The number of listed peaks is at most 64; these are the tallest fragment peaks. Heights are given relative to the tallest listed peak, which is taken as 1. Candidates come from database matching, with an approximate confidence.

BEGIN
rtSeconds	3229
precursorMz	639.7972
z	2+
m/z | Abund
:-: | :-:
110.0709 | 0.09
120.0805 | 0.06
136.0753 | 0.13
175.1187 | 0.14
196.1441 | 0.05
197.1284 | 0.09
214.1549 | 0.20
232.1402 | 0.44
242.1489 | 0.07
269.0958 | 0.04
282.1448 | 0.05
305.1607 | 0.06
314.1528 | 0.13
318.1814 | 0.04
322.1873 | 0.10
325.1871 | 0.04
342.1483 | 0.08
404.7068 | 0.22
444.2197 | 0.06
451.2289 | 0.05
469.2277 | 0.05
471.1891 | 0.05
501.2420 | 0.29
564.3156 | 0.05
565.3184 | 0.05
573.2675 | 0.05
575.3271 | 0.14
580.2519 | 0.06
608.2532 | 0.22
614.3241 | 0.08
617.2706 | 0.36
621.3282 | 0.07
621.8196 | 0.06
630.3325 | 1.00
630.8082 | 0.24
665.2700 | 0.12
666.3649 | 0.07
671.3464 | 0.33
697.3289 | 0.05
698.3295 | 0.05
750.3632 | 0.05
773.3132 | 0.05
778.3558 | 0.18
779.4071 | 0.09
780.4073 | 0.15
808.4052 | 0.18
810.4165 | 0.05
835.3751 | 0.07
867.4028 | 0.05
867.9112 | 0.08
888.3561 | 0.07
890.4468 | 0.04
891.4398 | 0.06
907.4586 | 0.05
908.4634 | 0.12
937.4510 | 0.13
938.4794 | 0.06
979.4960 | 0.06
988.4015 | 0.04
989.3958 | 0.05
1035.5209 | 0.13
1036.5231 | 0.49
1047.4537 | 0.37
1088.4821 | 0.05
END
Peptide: C[+125.0477]LEHGLGPDGR - 0.99
Modifications: N-ethylmaleimide on C1; Formula: C53H83N17O18S; Monoisotopic mass: 1277.5823 Da; Precursor mass error: -1.9 ppm; Explained intensity: 41%; Stretches of unproven order: C1-L2, P8-D9
Assignments: immonium H = 110.0709 | y1 = 175.1187 | y2 = 232.1402 | a2 = 314.1528 | int(GLGP) = 325.1871 | b2 = 342.1483 | y8++ = 404.7068 | y4 = 444.2197 | y9++ = 469.2277 | b3 = 471.1891 | y5 = 501.2420 | a4 = 580.2519 | b4 = 608.2532 | y6 = 614.3241 | b5 = 665.2700 | y7 = 671.3464 | a6 = 750.3632 | b6 = 778.3558 | y8 = 808.4052 | b7 = 835.3751 | y9 = 937.4510 | b9 = 1047.4537

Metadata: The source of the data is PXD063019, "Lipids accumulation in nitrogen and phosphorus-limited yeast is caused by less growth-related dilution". The study covers Yarrowia lipolytica and Rhodotorula toruloides. Enzyme: trypsin. Fragmented by HCD.